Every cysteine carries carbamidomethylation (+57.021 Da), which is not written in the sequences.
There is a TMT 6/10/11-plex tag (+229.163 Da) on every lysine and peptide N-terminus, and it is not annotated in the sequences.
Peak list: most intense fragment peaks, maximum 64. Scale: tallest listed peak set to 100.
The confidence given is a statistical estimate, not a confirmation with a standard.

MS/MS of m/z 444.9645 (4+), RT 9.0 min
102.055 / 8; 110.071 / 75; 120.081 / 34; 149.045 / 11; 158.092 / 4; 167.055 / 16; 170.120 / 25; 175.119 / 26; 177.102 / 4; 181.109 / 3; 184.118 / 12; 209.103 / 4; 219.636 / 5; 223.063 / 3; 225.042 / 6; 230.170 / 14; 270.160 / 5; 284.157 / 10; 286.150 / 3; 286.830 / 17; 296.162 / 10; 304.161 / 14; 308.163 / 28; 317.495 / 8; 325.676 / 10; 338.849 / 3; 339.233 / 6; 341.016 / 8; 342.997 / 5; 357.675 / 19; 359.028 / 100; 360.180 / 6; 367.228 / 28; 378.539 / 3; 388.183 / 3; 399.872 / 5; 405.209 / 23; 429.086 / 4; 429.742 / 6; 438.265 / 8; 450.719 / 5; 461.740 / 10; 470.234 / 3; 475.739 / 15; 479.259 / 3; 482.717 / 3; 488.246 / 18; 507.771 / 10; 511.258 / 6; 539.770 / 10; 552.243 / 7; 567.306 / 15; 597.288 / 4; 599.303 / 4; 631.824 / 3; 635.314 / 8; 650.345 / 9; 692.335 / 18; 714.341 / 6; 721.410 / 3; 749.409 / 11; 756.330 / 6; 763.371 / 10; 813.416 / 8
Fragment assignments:
- 175.119: y1
- 304.161: y2
- 405.209: y3
- 552.243: y4
- 756.330: y6
- 482.717: y8++
- 367.228: b1
- 184.118: b1++
- 438.265: b2
- 219.636: b2++
- 567.306: b3
- 284.157: b3++
- 714.341: b4
- 357.675: b4++
- 813.416: b5
- 475.739: b6++
- 317.495: b6+++
- 511.258: b7++
- 539.770: b8++
- 360.180: b8+++
- 158.092: y1-NH3
- 286.150: y2-H2O
- 388.183: y3-NH3
- 488.246: y4-CH4SO
- 635.314: y5-CH4SO
- 692.335: y6-CH4SO
- 763.371: y7-CH4SO
- 450.719: y8-CH4SO++
- 650.345: b4-CH4SO
- 749.409: b5-CH4SO
- 339.233: a1
- 181.109: int. HA-CO
- 209.103: int. HA
- 102.055: imm E
- 110.071: imm H
- 120.081: imm F
- 230.170: cleaved tag
Top candidate: HAEM(+15.99)VHAGFM(+15.99)TER 99%
Mods: oxidation on M4 and oxidation on M10; Chemical formula: C72[13C]4H118N21[15N]O23S2; Calculated monoisotopic mass: 1775.8286 Da; Precursor error: +0.2 ppm; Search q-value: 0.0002; Protein match: Adenylyl cyclase-associated protein (CAP1, A0A1D5Q032); Residues: 65-77; Protein's organism: Gallus gallus; Neutral mass: 1775.829 Da; Order taken from the database: none

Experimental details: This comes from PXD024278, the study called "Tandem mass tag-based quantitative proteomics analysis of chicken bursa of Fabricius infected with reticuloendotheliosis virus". The sample under study is from Gallus gallus. Recorded for this sample: strain: specific-pathogen-free chicken; material: bursa of Fabricius; fraction: 5. The protease used was trypsin. Spectra were recorded on Q Exactive Plus using HCD fragmentation.